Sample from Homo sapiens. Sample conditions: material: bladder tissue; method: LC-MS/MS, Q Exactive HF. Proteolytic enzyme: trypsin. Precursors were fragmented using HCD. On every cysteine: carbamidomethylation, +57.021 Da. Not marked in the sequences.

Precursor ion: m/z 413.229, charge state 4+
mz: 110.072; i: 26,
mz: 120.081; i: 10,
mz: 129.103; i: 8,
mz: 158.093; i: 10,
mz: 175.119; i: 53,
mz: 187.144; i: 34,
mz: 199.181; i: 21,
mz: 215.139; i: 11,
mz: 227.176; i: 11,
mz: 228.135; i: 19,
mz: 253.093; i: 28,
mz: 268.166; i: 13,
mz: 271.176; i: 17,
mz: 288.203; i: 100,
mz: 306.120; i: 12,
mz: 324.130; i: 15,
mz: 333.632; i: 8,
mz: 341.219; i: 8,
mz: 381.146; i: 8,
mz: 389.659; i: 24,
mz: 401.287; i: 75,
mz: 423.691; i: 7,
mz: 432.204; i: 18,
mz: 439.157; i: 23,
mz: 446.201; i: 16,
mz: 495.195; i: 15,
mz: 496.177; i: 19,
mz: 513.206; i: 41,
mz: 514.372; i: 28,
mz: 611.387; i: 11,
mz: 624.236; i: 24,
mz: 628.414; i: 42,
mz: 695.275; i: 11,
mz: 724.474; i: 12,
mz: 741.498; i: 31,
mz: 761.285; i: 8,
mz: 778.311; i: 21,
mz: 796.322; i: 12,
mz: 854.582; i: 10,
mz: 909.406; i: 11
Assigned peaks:
110.072,immonium H
158.093,y1-NH3
175.119,y1
187.144,int. TL-CO
199.181,int. LL-CO
215.139,int. TL
227.176,int. LL
228.135,int. LN
253.093,b2
271.176,y2-NH3
288.203,y2
306.120,b3-H2O
324.130,b3
341.219,int. LLN
389.659,b8-H2O++
401.287,y3
439.157,b4
446.201,b9-H2O++
496.177,b5
514.372,y4
611.387,y5-NH3
624.236,b6
628.414,y5
695.275,b7
724.474,y6-NH3
741.498,y6
778.311,b8-H2O
796.322,b8
854.582,y7
909.406,b9
Ranking:
- HDADGQATLLNLLLR [secure, 99%]
Elemental formula: C71H120N22O23 | Calculated monoisotopic mass: 1648.8897 Da | Share of listed intensity explained: 84% | Cleavages seen: 13 of 14 | Taxon: Homo sapiens | Observed mass: 1648.887 Da | Residues the ladder does not order: H1-D2